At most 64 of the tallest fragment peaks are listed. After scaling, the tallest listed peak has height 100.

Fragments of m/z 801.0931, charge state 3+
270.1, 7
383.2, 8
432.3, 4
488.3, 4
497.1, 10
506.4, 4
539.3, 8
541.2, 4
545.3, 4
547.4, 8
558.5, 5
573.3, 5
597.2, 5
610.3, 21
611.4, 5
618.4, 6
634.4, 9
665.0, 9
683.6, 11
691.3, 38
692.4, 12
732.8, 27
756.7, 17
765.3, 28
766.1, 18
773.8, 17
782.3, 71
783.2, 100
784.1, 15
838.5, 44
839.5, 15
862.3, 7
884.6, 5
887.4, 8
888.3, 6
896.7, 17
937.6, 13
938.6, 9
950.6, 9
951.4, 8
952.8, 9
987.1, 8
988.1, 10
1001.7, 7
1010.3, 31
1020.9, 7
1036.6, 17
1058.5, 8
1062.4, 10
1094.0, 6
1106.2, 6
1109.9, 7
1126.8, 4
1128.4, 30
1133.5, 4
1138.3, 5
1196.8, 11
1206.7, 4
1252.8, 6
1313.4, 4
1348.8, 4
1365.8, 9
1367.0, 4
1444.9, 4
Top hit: (+27.99)-GIALNLENENVGIVVFGSDTAIK
Est. probability: 0.85
Mods: formylation on the N-terminus | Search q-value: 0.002 | Neutral mass: 2400.257 Da
Marked peaks: [(270.1, "b3+"), (383.2, "b4+"), (432.3, "y4+"), (497.1, "b5+"), (547.4, "y5+"), (610.3, "b6+"), (611.4, "b6+ isotope"), (634.4, "y6+"), (683.6, "b13++"), (691.3, "y7+"), (692.4, "y7+ isotope"), (732.8, "b14++"), (782.3, "b15++"), (838.5, "y8+"), (839.5, "y8+ isotope"), (884.6, "b17++"), (887.4, "y17-H2O++"), (896.7, "y17++"), (937.6, "y9+"), (938.6, "y9+ isotope"), (952.8, "y18++"), (1010.3, "y19++"), (1036.6, "y10+"), (1128.4, "b22++"), (1206.7, "y12+"), (1252.8, "b12+"), (1365.8, "b13+"), (1367.0, "b13+ isotope")]

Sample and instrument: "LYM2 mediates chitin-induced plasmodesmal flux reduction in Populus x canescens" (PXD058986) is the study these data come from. The sample derives from Populus tremula x Populus alba. Experimental condition: strain: INRA 717-1B4; material: leaf; extract: chitin bead affinity pull-down, SDS-PAGE gel slice in-gel tryptic digest. Enzymatic digestion was performed using trypsin. Instrument used: LTQ Orbitrap Velos. Low-resolution MS/MS; allow 0.5 m/z on fragment masses.